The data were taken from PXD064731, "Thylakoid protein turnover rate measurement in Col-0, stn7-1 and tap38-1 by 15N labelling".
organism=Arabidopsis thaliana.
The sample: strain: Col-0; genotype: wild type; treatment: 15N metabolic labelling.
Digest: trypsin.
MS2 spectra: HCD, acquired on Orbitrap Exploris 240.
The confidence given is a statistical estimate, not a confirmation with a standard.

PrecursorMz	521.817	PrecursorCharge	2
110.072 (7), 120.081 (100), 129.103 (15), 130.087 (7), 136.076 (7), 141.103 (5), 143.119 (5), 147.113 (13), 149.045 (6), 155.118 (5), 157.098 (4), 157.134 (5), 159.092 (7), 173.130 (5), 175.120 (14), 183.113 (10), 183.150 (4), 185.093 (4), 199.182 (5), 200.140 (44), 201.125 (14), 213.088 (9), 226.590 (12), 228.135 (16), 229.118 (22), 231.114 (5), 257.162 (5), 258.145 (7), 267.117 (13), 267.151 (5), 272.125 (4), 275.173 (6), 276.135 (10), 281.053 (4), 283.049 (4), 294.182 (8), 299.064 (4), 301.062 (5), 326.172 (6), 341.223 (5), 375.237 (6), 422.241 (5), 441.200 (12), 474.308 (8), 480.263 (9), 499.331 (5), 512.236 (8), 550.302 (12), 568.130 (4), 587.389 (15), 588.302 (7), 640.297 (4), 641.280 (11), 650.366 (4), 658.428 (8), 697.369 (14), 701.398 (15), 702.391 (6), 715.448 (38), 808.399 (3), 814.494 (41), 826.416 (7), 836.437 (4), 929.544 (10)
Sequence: LDVGALVSIR
Estimated probability: 99%
PTMs: none
Backbone bonds with an ion: 8 of 9
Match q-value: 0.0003
Assignments: y1+ at 175.120; a2+ at 201.125; b2+ at 229.118; y3+ at 375.237; y4+ at 474.308; y5+ at 587.389; y6+ at 658.428; y7+ at 715.448; y9+ at 929.544